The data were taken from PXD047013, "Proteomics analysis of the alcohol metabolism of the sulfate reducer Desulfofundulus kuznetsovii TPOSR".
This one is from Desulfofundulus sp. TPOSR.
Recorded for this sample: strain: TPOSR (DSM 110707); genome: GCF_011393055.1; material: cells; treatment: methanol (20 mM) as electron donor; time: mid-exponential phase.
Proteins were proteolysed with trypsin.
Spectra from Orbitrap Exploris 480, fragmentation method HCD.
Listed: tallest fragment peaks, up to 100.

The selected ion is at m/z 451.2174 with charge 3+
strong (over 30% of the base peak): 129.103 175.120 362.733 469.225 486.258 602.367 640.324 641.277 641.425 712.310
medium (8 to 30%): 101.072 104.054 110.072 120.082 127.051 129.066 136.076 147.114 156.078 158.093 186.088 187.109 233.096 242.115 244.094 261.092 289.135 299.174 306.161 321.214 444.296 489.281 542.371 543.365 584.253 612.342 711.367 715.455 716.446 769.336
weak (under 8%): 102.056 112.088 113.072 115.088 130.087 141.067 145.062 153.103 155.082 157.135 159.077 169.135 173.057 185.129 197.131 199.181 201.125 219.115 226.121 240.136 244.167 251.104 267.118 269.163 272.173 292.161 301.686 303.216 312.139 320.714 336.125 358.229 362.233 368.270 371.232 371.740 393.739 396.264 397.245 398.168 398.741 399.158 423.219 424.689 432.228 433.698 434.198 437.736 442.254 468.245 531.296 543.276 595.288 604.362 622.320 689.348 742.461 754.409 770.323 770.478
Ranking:
* KIEDPGAGDYMR, 99%
Monoisotopic mass: 1350.6238 Da
Bond coverage: 9 of 11
Source protein: Crotonobetainyl-CoA:carnitine CoA-transferase CaiB (SAMN02745219_00381, A0A1M6BBY9)
Protein positions: 35-46
Neutral mass: 1350.630 Da
Residues whose order the peaks leave open: K1-E3
Peak labels: 101.072 = GA-28 internal, 102.056 = immonium E, 104.054 = immonium M, 112.088 = immonium R-17, 129.066 = GA internal, 136.076 = immonium Y, 145.062 = GD-28 internal, 155.082 = PG internal, 158.093 = y1-17, 173.057 = GD internal, 175.120 = y1, 186.088 = GAG internal, 226.121 = PGA internal, 244.094 = AGD internal, 289.135 = y2-17, 292.161 = b5^2, 306.161 = y2, 312.139 = y5-18^2, 371.232 = b3, 398.168 = PGAGD internal, 424.689 = y8-18^2, 433.698 = y8^2, 468.245 = b4-18, 469.225 = y3, 486.258 = b4, 584.253 = y4, 612.342 = a6, 622.320 = b6-18, 640.324 = b6, 641.277 = y5, 711.367 = b7, 712.310 = y6, 769.336 = y7